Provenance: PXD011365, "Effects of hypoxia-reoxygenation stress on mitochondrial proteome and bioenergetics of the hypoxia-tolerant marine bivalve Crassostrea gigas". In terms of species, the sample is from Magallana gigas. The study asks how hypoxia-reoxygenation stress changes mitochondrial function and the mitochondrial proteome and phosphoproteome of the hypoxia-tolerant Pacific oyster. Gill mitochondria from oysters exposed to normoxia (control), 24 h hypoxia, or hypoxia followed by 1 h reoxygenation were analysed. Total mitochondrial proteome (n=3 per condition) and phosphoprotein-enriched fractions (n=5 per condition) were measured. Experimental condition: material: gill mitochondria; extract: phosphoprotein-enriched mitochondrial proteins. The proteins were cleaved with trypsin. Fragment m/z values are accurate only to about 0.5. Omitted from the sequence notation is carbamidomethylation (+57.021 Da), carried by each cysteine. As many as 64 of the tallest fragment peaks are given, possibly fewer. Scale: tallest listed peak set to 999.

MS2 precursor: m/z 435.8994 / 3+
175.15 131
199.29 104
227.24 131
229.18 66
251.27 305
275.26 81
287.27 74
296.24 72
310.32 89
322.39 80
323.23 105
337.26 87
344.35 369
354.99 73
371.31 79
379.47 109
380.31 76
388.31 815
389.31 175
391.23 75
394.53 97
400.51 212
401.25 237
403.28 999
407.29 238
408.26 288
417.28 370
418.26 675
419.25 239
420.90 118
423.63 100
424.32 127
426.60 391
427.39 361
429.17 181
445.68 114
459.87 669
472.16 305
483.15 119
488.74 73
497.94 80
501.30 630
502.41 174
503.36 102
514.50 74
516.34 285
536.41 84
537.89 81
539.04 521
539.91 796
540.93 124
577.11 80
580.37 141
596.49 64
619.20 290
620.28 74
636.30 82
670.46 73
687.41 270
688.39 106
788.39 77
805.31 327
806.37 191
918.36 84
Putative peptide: LDNEFWLLQK
Conf.: very high, 99%
Other possibilities: -
Modifications: none | Chemical formula: C62H92N14O17 | Monoisotopic mass: 1304.6765 Da | Precursor error: -0.1 ppm | Share of listed intensity explained: 52% | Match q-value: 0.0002 | Residues whose order the peaks leave open: L1-D2, N3-E4
Peaks accounted for: y2 +QK = 275.26, y3 +L = 388.31, y4 +L = 501.30, y4++ = 251.27, y5 +W = 687.41, y5++ = 344.35, y8++ +NEF = 539.04, b2 +LD = 229.18, b4 +NE = 472.16, b5 +F = 619.20, b5++ = 310.32, b6 +W = 805.31, b6++ = 403.28, b7 +L = 918.36, b7++ = 459.87, b8++ +L = 516.34, b9++ +Q = 580.37, y5-NH3 = 670.46, b6-NH3 = 788.39, y3 M+1 = 389.31, y4 M+1 = 502.41, b5 M+1 = 620.28, y5 M+1 = 688.39, b6 M+1 = 806.37